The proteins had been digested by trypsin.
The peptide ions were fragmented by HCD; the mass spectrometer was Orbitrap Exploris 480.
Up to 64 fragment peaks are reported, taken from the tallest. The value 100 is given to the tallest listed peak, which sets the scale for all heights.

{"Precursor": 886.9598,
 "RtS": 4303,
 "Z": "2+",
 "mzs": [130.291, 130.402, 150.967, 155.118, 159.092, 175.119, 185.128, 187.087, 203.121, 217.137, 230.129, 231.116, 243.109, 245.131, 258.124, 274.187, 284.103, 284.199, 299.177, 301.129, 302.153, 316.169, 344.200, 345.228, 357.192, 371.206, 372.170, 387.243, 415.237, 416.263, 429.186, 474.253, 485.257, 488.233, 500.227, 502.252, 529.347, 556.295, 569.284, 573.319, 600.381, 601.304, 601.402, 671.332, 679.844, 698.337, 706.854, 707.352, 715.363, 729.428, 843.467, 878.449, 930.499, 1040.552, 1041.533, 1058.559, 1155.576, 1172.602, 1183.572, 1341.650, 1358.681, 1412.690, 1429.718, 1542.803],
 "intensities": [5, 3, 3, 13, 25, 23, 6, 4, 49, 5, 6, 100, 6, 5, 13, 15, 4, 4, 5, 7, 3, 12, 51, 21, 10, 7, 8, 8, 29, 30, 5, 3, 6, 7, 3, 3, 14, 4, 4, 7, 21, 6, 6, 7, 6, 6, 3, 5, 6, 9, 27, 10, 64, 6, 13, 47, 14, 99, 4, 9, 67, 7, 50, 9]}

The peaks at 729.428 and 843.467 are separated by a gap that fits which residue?
gap=114.039; residue=asparagine (N); residue mass=114.043

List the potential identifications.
{"VMIAWNQSNEALAAVR": 0.99}

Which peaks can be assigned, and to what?
* 175.119 = y1
* 274.187 = y2
* 345.228 = y3
* 416.263 = y4
* 529.347 = y5
* 600.381 = y6
* 729.428 = y7
* 843.467 = y8
* 930.499 = y9
* 1058.559 = y10
* 1172.602 = y11
* 1358.681 = y12
* 679.844 = y12^2
* 1429.718 = y13
* 1542.803 = y14
* 231.116 = b2
* 344.200 = b3
* 415.237 = b4
* 715.363 = b6
* 1040.552 = y10-18
* 1041.533 = y10-17
* 1155.576 = y11-17
* 1341.650 = y12-17
* 671.332 = y12-17^2
* 1412.690 = y13-17
* 706.854 = y13-17^2
* 698.337 = b6-17
* 203.121 = a2
* 387.243 = a4
* 878.449 = prec-17^2
* 185.128 = internal-IA
* 217.137 = internal-MI-28
* 230.129 = internal-AW-28
* 243.109 = internal-NQ
* 245.131 = internal-MI
* 258.124 = internal-AW
* 301.129 = internal-WN
* 316.169 = internal-MIA
* 371.206 = internal-IAW
* 429.186 = internal-WNQ
* 500.227 = internal-AWNQ
* 159.092 = immonium W
* 707.352 = y13-17^2 M+1

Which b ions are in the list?
b2, b3, b4 and b6.